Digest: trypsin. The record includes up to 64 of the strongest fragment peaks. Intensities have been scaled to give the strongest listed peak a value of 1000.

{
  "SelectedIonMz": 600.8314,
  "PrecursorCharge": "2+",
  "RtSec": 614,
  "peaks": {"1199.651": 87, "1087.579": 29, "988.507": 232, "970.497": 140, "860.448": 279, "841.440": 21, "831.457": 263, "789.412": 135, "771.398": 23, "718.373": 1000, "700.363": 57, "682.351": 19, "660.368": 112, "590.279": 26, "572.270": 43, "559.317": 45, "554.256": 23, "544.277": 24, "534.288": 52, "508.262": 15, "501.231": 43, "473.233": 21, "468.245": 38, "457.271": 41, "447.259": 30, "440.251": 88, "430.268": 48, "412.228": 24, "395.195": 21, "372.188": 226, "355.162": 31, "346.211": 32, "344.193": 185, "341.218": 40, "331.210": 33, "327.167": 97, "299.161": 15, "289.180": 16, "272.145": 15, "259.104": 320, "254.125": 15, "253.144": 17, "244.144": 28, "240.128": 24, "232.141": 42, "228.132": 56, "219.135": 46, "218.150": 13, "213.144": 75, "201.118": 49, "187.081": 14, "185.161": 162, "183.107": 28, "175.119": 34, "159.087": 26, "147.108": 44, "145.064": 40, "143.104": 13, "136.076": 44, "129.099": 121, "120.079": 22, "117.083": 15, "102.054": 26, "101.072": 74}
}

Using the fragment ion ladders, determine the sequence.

The precursor's neutral mass is 1199.648 Da, given m/z 600.8314 and charge 2+.

y series | from C-terminus | start H2O + H+ (19.018):
y1 175.119: +156.101 = R
y2 232.141: +57.022 = G
y3 331.210: +99.069 = V
y5 559.317: +228.107 = perhaps D + L/I, or E + V, or M + P (order unknown)
y6 660.368: +101.051 = T
y7 789.412: +129.044 = E
y8 860.448: +71.036 = A
y9 988.507: +128.059 = Q
y10 1087.579: +99.072 = V
Last y ion to whole peptide (MH+): 113.08 = L/I

So far the sequence reads LVQAET<228.107>VGR, with masses in place of the unread parts. L = Leu or Ile.

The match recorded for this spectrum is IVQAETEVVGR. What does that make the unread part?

228.107: EV, 228.111 by calculation
The peptide's calculated mass is 1199.651 Da.

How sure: 0.99
Peak assignments: imm(Q) (101.07), imm(E) (102.05), y1 (175.12), y2 (232.14), y3 (331.21), b3 (341.22), y5 (559.32), y6 (660.37), y7 (789.41), y8 (860.45), y9-H2O (970.50), y9 (988.51), y10 (1087.58)